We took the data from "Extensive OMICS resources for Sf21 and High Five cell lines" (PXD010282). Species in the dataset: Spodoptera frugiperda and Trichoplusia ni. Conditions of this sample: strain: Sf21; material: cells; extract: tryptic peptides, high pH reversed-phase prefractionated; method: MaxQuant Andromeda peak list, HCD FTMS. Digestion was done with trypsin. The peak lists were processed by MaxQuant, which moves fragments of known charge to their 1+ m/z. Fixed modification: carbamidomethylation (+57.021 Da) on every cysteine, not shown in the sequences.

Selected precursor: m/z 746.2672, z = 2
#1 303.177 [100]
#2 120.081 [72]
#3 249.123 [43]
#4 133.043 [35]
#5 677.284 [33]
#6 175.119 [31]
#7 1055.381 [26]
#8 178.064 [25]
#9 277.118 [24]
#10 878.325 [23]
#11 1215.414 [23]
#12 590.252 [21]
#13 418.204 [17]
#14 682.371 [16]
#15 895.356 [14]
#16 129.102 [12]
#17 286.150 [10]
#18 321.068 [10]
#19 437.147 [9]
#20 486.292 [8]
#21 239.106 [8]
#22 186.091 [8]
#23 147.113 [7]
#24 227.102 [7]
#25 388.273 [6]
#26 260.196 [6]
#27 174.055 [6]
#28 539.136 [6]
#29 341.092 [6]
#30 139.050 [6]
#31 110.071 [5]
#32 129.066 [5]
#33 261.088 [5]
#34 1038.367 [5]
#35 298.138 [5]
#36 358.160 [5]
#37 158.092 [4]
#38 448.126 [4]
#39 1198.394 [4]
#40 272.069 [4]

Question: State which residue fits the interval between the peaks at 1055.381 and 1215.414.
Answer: Observed difference: 160.033. Matching residue: cysteine (C) with carbamidomethylation. Residue mass: 160.031.

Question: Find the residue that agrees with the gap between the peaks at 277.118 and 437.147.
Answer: The spacing of 160.029 matches cysteine (C) with carbamidomethylation, whose residue mass is 160.031.

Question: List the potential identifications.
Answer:
1) FECCW(diox)SGDDQR	very likely, 90%

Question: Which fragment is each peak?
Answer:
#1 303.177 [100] [y2]
#2 120.081 [72] [imm. F]
#3 249.123 [43] [a2]
#4 133.043 [35] [imm. C(cam)]
#5 677.284 [33] [y6]
#6 175.119 [31] [y1]
#7 1055.381 [26] [y8]
#8 178.064 [25] [unassigned]
#9 277.118 [24] [b2]
#10 878.325 [23] [y7-NH3]
#11 1215.414 [23] [y9]
#12 590.252 [21] [y5]
#13 418.204 [17] [y3]
#14 682.371 [16] [unassigned]
#15 895.356 [14] [y7]
#16 129.102 [12] [unassigned]
#17 286.150 [10] [y2-NH3]
#18 321.068 [10] [int(CC)]
#19 437.147 [9] [b3]
#20 486.292 [8] [unassigned]
#21 239.106 [8] [unassigned]
#22 186.091 [8] [unassigned]
#23 147.113 [7] [unassigned]
#24 227.102 [7] [unassigned]
#25 388.273 [6] [unassigned]
#26 260.196 [6] [unassigned]
#27 174.055 [6] [unassigned]
#28 539.136 [6] [int(CCW(diox))]
#29 341.092 [6] [unassigned]
#30 139.050 [6] [unassigned]
#31 110.071 [5] [unassigned]
#32 129.066 [5] [unassigned]
#33 261.088 [5] [unassigned]
#34 1038.367 [5] [unassigned]
#35 298.138 [5] [unassigned]
#36 358.160 [5] [unassigned]
#37 158.092 [4] [y1-NH3]
#38 448.126 [4] [unassigned]
#39 1198.394 [4] [y9-NH3]
#40 272.069 [4] [unassigned]

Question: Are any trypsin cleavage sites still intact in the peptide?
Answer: No site was missed.